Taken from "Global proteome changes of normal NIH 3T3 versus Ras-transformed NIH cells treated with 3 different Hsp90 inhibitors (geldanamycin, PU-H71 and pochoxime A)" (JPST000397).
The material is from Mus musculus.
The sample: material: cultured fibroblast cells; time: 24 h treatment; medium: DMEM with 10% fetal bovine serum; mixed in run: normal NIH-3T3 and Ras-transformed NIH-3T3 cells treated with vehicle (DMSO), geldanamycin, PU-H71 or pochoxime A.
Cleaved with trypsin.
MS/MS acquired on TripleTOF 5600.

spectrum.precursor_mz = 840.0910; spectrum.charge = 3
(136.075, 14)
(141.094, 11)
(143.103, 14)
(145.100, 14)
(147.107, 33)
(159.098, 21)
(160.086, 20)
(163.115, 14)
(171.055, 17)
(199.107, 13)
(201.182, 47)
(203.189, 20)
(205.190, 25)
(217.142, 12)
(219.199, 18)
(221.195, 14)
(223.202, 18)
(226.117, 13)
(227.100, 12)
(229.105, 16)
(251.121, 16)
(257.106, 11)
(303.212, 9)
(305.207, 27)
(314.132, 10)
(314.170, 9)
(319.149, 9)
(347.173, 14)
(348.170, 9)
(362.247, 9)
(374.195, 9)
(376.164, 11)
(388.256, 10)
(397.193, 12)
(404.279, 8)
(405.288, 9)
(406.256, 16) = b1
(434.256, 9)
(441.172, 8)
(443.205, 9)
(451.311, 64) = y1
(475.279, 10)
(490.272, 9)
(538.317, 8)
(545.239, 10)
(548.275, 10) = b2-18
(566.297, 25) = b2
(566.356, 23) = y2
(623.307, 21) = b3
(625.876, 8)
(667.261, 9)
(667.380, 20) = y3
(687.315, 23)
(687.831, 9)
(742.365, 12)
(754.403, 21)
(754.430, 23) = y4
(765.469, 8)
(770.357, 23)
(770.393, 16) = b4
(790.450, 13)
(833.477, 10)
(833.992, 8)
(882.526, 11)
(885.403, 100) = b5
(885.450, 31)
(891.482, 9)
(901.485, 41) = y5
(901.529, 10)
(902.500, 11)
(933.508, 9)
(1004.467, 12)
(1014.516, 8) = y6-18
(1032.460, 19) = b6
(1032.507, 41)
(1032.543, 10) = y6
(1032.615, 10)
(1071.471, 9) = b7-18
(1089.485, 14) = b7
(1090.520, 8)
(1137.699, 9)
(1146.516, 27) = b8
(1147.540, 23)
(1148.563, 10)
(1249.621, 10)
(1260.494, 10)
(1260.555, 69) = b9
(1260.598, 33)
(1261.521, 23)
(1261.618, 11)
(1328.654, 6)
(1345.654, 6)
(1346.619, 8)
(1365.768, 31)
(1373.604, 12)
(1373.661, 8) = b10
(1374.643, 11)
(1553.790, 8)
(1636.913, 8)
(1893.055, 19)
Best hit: [iTRAQ8plex]-TC[Carbamidomethyl]GFDFGGNIIMFSTDK[iTRAQ8plex]
P(correct): 99%
Modified residues: an iTRAQ 8-plex tag on the N-terminus, carbamidomethylation on C2 and an iTRAQ 8-plex tag on K17; Calculated monoisotopic mass: 2517.2493 Da; Protein: Eukaryotic translation initiation factor 3 subunit I (Eif3i, Q9QZD9); Protein positions: 98-114